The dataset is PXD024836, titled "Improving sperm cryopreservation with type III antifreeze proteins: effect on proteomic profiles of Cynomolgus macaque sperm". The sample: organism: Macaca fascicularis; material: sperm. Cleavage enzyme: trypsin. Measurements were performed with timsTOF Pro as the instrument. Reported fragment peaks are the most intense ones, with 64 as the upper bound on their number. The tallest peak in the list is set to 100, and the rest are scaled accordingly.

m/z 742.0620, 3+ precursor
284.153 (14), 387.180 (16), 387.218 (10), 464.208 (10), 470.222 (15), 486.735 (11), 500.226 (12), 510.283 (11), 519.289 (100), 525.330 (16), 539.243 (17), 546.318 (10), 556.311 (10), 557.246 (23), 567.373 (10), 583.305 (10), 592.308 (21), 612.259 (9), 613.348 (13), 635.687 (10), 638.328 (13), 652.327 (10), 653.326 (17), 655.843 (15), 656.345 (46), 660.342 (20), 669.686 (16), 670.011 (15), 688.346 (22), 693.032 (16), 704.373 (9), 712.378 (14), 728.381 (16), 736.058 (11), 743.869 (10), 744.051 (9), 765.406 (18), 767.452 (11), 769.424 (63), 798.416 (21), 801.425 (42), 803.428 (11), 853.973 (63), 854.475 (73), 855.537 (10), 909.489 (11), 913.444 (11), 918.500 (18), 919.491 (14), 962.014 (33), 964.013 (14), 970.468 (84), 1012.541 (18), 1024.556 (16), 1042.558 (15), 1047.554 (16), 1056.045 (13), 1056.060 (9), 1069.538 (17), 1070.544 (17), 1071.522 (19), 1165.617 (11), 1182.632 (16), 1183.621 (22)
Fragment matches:
  519.289 y4
  656.345 y5
  798.416 y7
  913.444 y8
  970.468 y9
  1069.538 y10
  1182.632 y11
  655.843 y12^2
  712.378 y13^2
  853.973 y16^2
  918.500 y17^2
  962.014 y18^2
  1012.541 y19^2
  1056.060 y20^2
  704.373 y20^3
  688.346 b7
  801.425 b8
  1042.558 b10
  583.305 y11-NH3^2
  909.489 y17-H2O^2
  1047.554 y20-NH3^2
  284.153 b3-H2O
  500.226 b5-H2O
  557.246 b6-H2O
  1024.556 b10-H2O
  736.058 precursor-H2O^3
  854.475 y16^2+i
  1070.544 y10+i
Interpretation: LSTSEGLILQLVGDAAHPQFK (confident, 99%)
Mods: none | Elemental formula: C100H162N26O31 | Calculated mass: 2223.1899 Da | Intensity explained: 59% | Backbone bonds with an ion: 15 of 20 | Observed mass: 2223.164 Da | Peptide ends: one end was not made by the enzyme | Order not fixed by the main ion series: G6-L7, P18-K21